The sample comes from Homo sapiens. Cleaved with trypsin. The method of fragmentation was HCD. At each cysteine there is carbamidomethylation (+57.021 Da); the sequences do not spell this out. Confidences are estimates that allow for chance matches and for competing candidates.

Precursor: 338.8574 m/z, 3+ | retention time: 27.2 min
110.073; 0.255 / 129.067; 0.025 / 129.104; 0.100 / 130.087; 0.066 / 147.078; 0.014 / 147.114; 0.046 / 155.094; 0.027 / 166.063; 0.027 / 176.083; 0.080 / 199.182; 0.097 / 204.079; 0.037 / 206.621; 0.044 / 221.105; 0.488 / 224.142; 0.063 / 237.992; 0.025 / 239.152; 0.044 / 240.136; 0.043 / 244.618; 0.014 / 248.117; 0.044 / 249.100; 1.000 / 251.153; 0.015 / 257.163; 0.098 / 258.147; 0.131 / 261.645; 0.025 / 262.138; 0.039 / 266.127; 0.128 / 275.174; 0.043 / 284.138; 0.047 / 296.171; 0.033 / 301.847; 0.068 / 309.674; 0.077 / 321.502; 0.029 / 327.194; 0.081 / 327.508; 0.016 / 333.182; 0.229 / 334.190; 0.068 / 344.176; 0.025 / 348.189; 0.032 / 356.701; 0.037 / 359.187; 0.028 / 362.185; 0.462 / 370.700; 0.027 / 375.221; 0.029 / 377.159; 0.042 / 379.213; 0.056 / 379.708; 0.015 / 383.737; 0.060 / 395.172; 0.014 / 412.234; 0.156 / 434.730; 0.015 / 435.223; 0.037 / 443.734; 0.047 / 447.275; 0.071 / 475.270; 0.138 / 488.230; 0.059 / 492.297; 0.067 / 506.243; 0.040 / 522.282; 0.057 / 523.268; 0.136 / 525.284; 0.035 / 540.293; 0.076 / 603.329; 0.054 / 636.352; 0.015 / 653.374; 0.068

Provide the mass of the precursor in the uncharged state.
The m/z less the proton mass (1.00728), all multiplied by 3, is 1013.550 Da.

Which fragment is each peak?
147.114 -> y(1) | 275.174 -> y(2) | 412.234 -> y(3) | 206.621 -> y(3)++ | 540.293 -> y(4) | 653.374 -> y(5) | 327.194 -> y(5)++ | 383.737 -> y(6)++ | 301.847 -> y(7)+++ | 249.100 -> b(2) | 362.185 -> b(3) | 475.270 -> b(4) | 603.329 -> b(5) | 370.700 -> b(6)++ | 434.730 -> b(7)++ | 129.104 -> y(1)-H2O | 130.087 -> y(1)-NH3 | 257.163 -> y(2)-H2O | 258.147 -> y(2)-NH3 | 522.282 -> y(4)-H2O | 523.268 -> y(4)-NH3 | 262.138 -> y(4)-NH3++ | 636.352 -> y(5)-NH3 | 375.221 -> y(6)-NH3++ | 344.176 -> b(3)-H2O | 221.105 -> a(2) | 334.190 -> a(3) | 447.275 -> a(4) | 333.182 -> precursor-NH3+++ | 251.153 -> internal HL | 266.127 -> internal QH | 379.213 -> internal LQH | 492.297 -> internal HLLQ | 110.073 -> imm H

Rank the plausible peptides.
(pyro)-QHLLQHQK 99%